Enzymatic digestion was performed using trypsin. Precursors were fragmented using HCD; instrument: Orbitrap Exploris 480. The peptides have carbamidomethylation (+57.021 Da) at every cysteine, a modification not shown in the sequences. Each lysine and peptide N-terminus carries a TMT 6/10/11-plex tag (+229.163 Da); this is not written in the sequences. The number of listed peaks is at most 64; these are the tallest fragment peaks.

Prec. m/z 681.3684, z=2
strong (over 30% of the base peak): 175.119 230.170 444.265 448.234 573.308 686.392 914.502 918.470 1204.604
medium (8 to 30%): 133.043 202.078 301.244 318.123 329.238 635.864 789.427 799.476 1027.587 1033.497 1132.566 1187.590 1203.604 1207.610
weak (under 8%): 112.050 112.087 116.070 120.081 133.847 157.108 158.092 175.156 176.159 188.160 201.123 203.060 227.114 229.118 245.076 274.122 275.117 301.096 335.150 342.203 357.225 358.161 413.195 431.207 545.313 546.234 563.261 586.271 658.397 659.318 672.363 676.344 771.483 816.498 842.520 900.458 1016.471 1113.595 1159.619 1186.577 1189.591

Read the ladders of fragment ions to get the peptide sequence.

At charge 2+, a precursor m/z of 681.3684 gives a neutral mass of 1360.722 Da.

y series, read from the C-terminus, starting from water plus a proton (19.018):
y1 175.119: +156.101 = R
y2 335.150: +160.031 = C(+57.02)
y3 448.234: +113.084 = L/I
y4 563.261: +115.027 = D
y5 676.344: +113.083 = L/I
y6 789.427: +113.083 = L/I
y7 918.470: +129.043 = E
y8 1033.497: +115.027 = D
Step from the final y ion to the whole peptide (MH+): 328.23 = V with the terminal +229.16

We read the b series from the N-terminus, starting from a proton (1.007):
b1 329.238: +328.231 = V with the terminal +229.16
b2 444.265: +115.027 = D
b3 573.308: +129.043 = E
b4 686.392: +113.084 = L/I
b5 799.476: +113.084 = L/I
b6 914.502: +115.026 = D
b7 1027.587: +113.085 = L/I
Last b ion to MH+ minus water: 316.13 = perhaps C(+57.02) + R (order unknown)

Peptide matched to the spectrum: VDEILDLCR, computed mass 1360.722 Da. The mass differences alone cannot distinguish L from I.

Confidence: high, 99%
Labelled peaks: 175.12 [y1], 335.15 [y2], 448.23 [y3], 563.26 [y4], 676.34 [y5], 789.43 [y6], 918.47 [y7], 1033.50 [y8], 329.24 [b1], 444.27 [b2], 573.31 [b3], 686.39 [b4], 799.48 [b5], 914.50 [b6], 1027.59 [b7], 157.11 [y1-H2O], 158.09 [y1-NH3], 318.12 [y2-NH3], 431.21 [y3-NH3], 546.23 [y4-NH3], 659.32 [y5-NH3], 900.46 [y7-H2O], 1016.47 [y8-NH3], 301.24 [a1], 545.31 [a3], 658.40 [a4], 771.48 [a5], 672.36 [p-H2O++], 201.12 [int. LD-CO], 229.12 [int. LD], 245.08 [int. DE], 274.12 [int. LC], 342.20 [int. ILD], 358.16 [int. DEI], 112.09 [imm R-NH3], 133.04 [imm C(cam)], 230.17 [whole tag]